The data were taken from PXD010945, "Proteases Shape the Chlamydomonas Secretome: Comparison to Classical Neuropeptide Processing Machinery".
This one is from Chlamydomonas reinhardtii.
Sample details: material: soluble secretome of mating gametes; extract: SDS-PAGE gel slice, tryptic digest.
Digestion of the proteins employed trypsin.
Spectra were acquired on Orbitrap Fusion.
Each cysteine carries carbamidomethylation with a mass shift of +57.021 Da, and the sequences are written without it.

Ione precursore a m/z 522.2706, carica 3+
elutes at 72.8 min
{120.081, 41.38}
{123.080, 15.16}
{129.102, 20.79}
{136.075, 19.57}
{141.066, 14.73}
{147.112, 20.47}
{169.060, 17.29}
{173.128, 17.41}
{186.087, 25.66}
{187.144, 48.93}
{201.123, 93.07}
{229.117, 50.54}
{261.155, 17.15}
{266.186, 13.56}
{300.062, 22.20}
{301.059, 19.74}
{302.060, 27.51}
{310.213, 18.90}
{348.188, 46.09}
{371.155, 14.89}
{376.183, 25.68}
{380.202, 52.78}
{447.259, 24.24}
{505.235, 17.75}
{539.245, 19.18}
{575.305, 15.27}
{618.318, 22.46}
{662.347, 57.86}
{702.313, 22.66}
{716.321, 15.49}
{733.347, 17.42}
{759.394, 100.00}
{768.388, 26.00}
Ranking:
* ANFTSLATPSQVGSGK: 90%
Molecular formula: C67H109N19O24; Error: +0.4 ppm; Cleavages seen: 7 of 15; Protein: Peptidase M3A/M3B catalytic domain-containing protein (CHLRE_01g023350v5, A0A2K3E673); Protein positions: 360-375; Protein's organism: Chlamydomonas reinhardtii; Neutral mass: 1563.790 Da; Residues the ladder does not order: A1-N2, F3-T8, G13-G15
Fragment ions: y(1) = 147.112; y(4) = 348.188; y(5) = 447.259; y(6) = 575.305; y(7) = 662.347; y(8) = 759.394; y(8)++ = 380.202; b(2) = 186.087; y(1)-H2O = 129.102; b(2)-NH3 = 169.060; SL-CO internal = 173.128; SL internal = 201.123; Imm-F = 120.081